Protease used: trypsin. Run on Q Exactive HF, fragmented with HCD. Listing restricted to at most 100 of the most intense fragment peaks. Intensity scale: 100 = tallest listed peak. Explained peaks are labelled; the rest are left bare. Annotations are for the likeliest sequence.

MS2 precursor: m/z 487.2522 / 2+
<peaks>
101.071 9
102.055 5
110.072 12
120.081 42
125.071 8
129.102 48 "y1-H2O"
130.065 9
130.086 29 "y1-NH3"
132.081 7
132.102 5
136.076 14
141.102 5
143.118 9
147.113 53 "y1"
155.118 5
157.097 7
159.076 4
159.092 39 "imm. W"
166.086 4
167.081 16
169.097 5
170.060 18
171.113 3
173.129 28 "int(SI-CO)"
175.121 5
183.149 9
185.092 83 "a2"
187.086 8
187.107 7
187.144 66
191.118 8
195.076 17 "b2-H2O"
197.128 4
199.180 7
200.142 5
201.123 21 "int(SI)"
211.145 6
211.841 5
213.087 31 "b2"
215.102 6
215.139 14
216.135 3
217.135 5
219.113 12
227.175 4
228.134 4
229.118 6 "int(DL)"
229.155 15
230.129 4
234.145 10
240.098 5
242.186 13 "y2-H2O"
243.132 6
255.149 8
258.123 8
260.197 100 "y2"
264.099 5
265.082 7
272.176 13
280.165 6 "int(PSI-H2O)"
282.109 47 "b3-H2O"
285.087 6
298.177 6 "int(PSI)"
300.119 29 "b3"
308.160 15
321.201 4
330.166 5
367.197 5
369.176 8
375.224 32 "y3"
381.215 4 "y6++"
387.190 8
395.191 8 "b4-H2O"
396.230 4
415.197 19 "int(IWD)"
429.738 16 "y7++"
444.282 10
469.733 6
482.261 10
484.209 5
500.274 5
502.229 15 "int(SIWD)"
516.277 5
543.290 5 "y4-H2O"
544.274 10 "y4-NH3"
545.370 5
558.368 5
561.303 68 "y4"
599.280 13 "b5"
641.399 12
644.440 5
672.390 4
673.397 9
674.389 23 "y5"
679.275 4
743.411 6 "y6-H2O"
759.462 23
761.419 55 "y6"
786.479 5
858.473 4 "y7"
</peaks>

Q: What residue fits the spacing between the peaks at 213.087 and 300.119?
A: Between the peaks lies a gap of 87.032, matching serine (S), for which the residue mass is 87.032.

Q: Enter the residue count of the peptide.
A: The peptide is 8 residues long.

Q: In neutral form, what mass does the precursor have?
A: 972.490 Da = 2 × (m/z − 1.00728).

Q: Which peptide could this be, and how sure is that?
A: DPSIWDLK
Est. probability: 0.99

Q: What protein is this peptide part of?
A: Transcription elongation factor SPT6 (SPT6, P23615), residues 1221 to 1228.

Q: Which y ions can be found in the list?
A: y1, y2, y3, y4, y5, y6 and y7.

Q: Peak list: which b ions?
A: b2, b3 and b5.